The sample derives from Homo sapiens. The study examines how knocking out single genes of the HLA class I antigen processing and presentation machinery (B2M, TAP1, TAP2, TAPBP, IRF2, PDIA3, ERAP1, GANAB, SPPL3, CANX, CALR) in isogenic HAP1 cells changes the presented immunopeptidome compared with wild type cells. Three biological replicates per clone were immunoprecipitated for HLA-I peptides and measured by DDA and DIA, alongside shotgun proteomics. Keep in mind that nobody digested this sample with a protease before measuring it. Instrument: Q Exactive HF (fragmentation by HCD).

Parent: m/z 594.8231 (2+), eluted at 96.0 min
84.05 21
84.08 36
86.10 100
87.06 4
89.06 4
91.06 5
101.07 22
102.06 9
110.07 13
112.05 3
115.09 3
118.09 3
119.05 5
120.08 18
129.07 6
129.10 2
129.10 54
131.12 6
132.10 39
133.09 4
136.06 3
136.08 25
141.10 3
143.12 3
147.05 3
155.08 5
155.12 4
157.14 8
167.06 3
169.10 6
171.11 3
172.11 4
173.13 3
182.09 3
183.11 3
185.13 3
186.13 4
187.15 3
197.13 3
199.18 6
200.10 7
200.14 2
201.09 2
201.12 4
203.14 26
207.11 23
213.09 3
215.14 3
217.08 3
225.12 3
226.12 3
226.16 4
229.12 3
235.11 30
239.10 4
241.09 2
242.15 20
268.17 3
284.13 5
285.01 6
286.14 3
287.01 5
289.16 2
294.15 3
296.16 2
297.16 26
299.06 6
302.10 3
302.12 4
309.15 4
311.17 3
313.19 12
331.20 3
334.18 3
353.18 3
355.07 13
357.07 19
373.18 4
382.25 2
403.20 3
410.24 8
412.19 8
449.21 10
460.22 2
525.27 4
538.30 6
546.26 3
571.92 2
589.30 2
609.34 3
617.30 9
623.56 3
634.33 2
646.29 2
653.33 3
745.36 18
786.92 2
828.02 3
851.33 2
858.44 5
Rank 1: YAVDPAQLQAL - near certain, 99%
Modified residues: none
Monoisotopic mass: 1187.6186 Da
Bond coverage: 9 of 10
Protein: Zinc finger homeobox protein 3 (ZFHX3, Q15911)
Species: Homo sapiens
Precursor neutral mass: 1187.632 Da
Stretches of unproven order: Y1-A2
Fragment annotation: {"y(1)": 132.10, "y(2)": 203.14, "y(3)": 331.20, "b(2)": 235.11, "b(3)": 334.18, "b(4)": 449.21, "b(5)": 546.26, "b(6)": 617.30, "b(7)": 745.36, "b(8)": 858.44, "y(2)-H2O": 185.13, "y(3)-H2O": 313.19, "a(2)": 207.11, "a(6)": 589.30, "int DPA": 284.13, "int AVD": 286.14, "int PAQ": 297.16, "int PAQL": 410.24, "int DPAQ": 412.19, "int PAQLQ": 538.30, "int PAQLQA": 609.34, "imm Q-NH3": 84.05, "imm L/I": 86.10, "imm Q": 101.07, "imm Y": 136.08}